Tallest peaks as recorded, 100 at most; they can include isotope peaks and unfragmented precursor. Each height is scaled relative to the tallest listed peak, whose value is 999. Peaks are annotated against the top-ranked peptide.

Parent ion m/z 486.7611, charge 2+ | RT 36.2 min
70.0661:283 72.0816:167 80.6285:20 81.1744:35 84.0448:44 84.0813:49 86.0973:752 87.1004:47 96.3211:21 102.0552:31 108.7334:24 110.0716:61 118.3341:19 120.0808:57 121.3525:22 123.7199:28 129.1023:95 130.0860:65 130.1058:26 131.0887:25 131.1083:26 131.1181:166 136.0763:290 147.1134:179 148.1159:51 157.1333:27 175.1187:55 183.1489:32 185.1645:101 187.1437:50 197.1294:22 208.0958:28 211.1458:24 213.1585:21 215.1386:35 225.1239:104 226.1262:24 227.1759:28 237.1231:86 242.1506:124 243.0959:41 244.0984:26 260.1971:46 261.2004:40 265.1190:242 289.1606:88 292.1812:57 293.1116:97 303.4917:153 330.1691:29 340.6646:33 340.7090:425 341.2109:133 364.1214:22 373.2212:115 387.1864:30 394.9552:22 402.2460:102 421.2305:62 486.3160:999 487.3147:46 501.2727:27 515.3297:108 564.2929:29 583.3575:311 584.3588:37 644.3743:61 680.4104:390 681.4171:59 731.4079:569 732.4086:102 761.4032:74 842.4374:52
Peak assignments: 175.1187 [y_1]; 373.2212 [y_3]; 583.3575 [y_5]; 292.1812 [y_5++]; 680.4104 [y_6]; 340.7090 [y_6++]; 293.1116 [b_2]; 265.1190 [a_2]; 183.1489 [internal-PI-CO]; 211.1458 [internal-PI]; 70.0661 [immonium P]; 84.0448 [immonium E-H2O]; 86.0973 [immonium L/I]; 102.0552 [immonium E]; 136.0763 [immonium Y]; 87.1004 [immonium L/I isotope]; 341.2109 [y_6++ isotope]; 584.3588 [y_5 isotope]; 681.4171 [y_6 isotope]
Putative IDs: {"YEPPIPTR": 0.80}
Neutral mass: 971.508 Da

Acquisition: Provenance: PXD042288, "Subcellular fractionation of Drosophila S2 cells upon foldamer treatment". The sample comes from Drosophila melanogaster. Recorded for this sample: material: cultured cells; medium: Schneider's Drosophila medium; time: 48 h. Proteolysis: trypsin. Instrument: Q Exactive HF, HCD.